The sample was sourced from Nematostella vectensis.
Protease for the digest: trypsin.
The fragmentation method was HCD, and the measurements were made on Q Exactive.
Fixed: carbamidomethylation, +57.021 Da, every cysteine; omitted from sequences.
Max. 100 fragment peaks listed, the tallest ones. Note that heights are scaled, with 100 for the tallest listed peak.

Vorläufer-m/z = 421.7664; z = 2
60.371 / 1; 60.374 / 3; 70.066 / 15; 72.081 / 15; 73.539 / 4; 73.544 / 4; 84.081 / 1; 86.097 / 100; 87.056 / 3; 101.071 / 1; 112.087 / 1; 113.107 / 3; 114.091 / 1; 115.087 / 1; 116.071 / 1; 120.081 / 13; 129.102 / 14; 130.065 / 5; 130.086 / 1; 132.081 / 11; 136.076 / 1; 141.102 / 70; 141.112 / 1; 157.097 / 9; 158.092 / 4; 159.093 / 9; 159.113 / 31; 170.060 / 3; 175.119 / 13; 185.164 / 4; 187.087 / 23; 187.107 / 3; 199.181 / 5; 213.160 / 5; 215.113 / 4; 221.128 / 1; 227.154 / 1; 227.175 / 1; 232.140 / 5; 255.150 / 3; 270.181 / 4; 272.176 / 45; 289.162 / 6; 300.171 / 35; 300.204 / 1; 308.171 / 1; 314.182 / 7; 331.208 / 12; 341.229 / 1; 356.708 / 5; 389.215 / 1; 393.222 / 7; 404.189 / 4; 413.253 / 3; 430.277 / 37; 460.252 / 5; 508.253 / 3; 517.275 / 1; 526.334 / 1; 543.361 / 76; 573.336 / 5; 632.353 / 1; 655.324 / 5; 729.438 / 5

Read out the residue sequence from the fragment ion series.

Neutral mass 841.518 Da (precursor m/z 421.7664, 2+).

The y series is read from the C-terminus and starts from water plus a proton (19.018):
y1 175.119: +156.101 = R
y2 232.140: +57.021 = G
y3 331.208: +99.068 = V
y4 430.277: +99.069 = V
y5 543.361: +113.084 = L/I
How far from the last y ion to MH+? 299.16 = possibly L/I + W

Take a proton (1.007) as the start and read the b series from the N-terminus:
b2 300.171: +299.164 = possibly L/I + W
b3 413.253: +113.082 = L/I

So far the sequence reads <gap 299.164>LVVGR, with masses in place of the unread parts. Mass does not tell L from I, so L stands for either.

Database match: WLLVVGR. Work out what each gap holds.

WL weighs 299.163, for the gap of 299.164.
The peptide's calculated mass is 841.517 Da.

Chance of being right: 99%
What each peak is: imm V 72.081; imm L/I 86.097; imm R-NH3 112.087; internal VG-CO 129.102; internal VG 157.097; y1-NH3 158.092; imm W 159.093; y1 175.119; internal LV-CO 185.164; internal LL-CO 199.181; internal LV 213.160; y2-NH3 215.113; internal LL 227.175; y2 232.140; a2 272.176; b2 300.171; y3-NH3 314.182; y3 331.208; b3 413.253; y4 430.277; y5-NH3 526.334; y5 543.361